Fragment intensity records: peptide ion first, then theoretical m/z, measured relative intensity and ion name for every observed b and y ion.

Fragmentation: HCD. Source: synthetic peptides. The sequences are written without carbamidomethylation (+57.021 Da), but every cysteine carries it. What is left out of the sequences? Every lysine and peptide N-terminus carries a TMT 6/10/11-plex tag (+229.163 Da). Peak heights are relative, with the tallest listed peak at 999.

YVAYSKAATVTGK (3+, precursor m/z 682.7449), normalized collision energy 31
[393.234, 999] b1+
[656.887, 979] b8++
[534.345, 969] y3+
[621.368, 879] b7++
[585.850, 749] b6++
[433.297, 529] y2+
[707.411, 519] b9++
[492.302, 450] b2+
[777.966, 420] y11++
[827.501, 420] y12++
[563.339, 360] b3+
[633.413, 350] y4+
[734.461, 330] y5+
[660.916, 320] y9++
[756.945, 270] b10++
[617.400, 240] y8++
[742.448, 240] y10++
[376.276, 200] y1+
[805.498, 180] y6+
[807.469, 150] b11++
[876.535, 130] y7+
[726.402, 100] b4+
[835.980, 40] b12++
[813.434, 30] b5+

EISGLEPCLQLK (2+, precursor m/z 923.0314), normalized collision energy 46
[359.213, 999] b1+
[616.350, 579] b4+
[376.276, 340] y1+
[472.297, 300] b2+
[559.329, 270] b3+
[729.434, 270] b5+
[858.477, 250] b6+
[489.360, 170] y2+
[987.586, 70] y6+
[617.418, 50] y3+
[615.360, 40] y8++
[890.533, 20] y5+
[1115.560, 20] b8+
[955.530, 10] b7+

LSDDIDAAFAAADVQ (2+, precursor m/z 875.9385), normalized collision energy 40
[888.451, 999] b6+
[660.340, 849] b4+
[1030.525, 819] b8+
[959.488, 539] b7+
[147.076, 410] y1+
[773.424, 190] b5+
[545.313, 180] b3+
[246.145, 140] y2+
[343.254, 140] b1+
[430.286, 70] b2+
[1177.594, 70] b9+
[1248.631, 40] b10+

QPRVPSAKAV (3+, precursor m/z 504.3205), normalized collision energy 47
[358.229, 999] b1+
[306.195, 370] b3++
[801.503, 180] y6+
[704.450, 110] y5+
[546.381, 80] y3+
[617.418, 80] y4+
[455.282, 60] b2+
[577.366, 60] y9++
[965.573, 40] b7+
[118.086, 30] y1+
[189.123, 30] y2+
[401.255, 30] y6++
[483.290, 30] b7++
[611.383, 30] b3+
[447.772, 20] b6++
[900.572, 20] y7+
[309.213, 10] y4++
[355.729, 10] b4++
[528.840, 10] y8++
[894.536, 10] b6+

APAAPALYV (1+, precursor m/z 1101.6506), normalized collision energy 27
[540.334, 999] b4+
[301.207, 380] b1+
[469.297, 210] b3+
[821.508, 180] b7+
[562.324, 160] y5+
[801.451, 140] y8+
[708.424, 120] b6+
[984.572, 50] b8+
[633.361, 40] y6+
[398.260, 30] b2+
[394.234, 20] y3+
[637.387, 20] b5+

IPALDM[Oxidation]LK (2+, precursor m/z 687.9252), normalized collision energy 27
[343.254, 999] b1+
[516.802, 240] y7++
[1032.596, 230] y7+
[636.395, 90] y3+
[739.455, 80] b5+
[376.276, 50] y1+
[489.360, 20] y2+
[511.344, 20] b3+
[624.428, 20] b4+
[751.422, 20] y4+